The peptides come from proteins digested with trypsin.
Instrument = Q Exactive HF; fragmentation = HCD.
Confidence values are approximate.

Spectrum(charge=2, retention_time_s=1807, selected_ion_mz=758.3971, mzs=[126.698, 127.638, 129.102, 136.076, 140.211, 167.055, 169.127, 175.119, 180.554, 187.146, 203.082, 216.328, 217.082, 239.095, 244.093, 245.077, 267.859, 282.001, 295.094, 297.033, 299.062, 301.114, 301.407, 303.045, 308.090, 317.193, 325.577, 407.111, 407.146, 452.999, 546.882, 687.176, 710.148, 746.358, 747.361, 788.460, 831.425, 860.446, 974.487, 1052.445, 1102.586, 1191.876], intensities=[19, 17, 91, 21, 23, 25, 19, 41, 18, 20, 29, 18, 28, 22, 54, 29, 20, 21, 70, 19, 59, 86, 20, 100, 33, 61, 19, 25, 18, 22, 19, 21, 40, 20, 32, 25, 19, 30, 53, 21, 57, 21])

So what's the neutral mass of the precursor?
The calculation (m/z − 1.00728) × 2 returns 1514.780 Da.

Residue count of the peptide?
A total of 14 residues.

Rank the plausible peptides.
DQGIKNLSVEDAAR [confident, 99%]

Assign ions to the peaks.
301.114 = b3+, 317.193 = y3+, 1102.586 = y10+, 244.093 = b2+, 974.487 = y9+, 175.119 = y1+, 747.361 = y7+, 860.446 = y8+

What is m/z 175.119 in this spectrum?
The ion at m/z 175.119 is y1+, corresponding to the last residue (R), charge 1+.

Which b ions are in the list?
b2 and b3.

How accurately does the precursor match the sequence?
Expected m/z 758.3917; deviation +7.1 ppm.

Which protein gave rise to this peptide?
Catalase (CAT, P04040), residues 239 to 252 (not unique: other genes encoding it, 1).